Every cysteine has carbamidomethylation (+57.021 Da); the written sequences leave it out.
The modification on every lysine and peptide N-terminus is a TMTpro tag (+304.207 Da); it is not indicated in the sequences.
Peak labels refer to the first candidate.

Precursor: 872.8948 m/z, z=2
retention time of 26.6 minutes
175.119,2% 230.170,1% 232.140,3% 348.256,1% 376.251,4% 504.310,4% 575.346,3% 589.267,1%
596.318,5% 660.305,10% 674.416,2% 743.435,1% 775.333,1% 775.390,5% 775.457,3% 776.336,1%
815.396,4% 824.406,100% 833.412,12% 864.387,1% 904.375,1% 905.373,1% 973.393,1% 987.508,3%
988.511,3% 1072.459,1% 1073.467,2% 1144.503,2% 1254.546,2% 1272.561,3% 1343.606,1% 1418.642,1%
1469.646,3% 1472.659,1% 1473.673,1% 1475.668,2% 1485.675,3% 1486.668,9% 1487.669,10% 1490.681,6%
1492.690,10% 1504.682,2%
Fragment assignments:
- y1, 175.119
- y2, 232.140
- y6, 589.267
- y7, 660.305
- y8, 775.333
- y9, 904.375
- b1, 376.251
- b2, 504.310
- b3, 575.346
- b4, 674.416
- y10-H3PO4, 973.393
- y11-H3PO4, 1072.459
- b5-H3PO4, 743.435
- b7-H3PO4, 987.508
- a1, 348.256
- parent-NH3^2, 864.387
- b7-H3PO4 13C, 988.511
Candidates:
- AQAVS[Phospho]EDAGGNEGR, 99%
Monoisotopic mass: 1743.7750 Da
Mass error: +0.0 ppm
Backbone bonds with an ion: 10 of 13
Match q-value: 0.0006
Protein match: Eukaryotic translation initiation factor 3 subunit B (EIF3B, P55884)
Protein positions: 121-134
Species: Homo sapiens
Order not shown by the fragments: G9-E12

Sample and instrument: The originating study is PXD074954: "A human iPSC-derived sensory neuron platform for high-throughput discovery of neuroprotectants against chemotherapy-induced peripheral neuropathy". Organism of origin: Homo sapiens. Recorded for this sample: run type: fraction series; extract: Fe-NTA phosphopeptide enrichment; fraction: 17. Protease for the digest: trypsin. Measured on Orbitrap Ascend (HCD).